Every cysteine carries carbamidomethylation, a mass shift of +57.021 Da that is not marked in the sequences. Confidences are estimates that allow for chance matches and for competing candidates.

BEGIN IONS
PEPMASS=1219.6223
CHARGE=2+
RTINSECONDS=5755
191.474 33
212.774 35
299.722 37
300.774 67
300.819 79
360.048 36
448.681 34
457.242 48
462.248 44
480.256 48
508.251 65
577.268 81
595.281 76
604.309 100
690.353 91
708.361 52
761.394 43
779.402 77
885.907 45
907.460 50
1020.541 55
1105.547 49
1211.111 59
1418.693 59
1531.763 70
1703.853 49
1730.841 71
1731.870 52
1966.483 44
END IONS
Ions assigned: [(457.242, "y3"), (604.309, "y4"), (1105.547, "y8"), (1418.693, "y11"), (1531.763, "y12"), (508.251, "b5"), (595.281, "b6"), (708.361, "b7"), (779.402, "b8"), (907.460, "b9"), (1020.541, "b10"), (577.268, "b6-H2O"), (690.353, "b7-H2O"), (761.394, "b8-H2O"), (480.256, "a5"), (1211.111, "p-NH3++")]
Best candidate: EALGHSIAQLNAQHNHIFYFK
How sure: uncertain
Close rivals: EALGHSIAQLNAQHNHLFYFK (uncertain)
Observed mass: 2437.230 Da

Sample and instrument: Organism: Rattus norvegicus. Experimental condition: strain: Sprague-Dawley; material: liver; treatment: disulfiram; dose: 100 mg/kg body weight; medium: standard diet; time: 12 weeks. Enzyme: trypsin. The mass spectrometer used was Q Exactive, with HCD as the fragmentation method.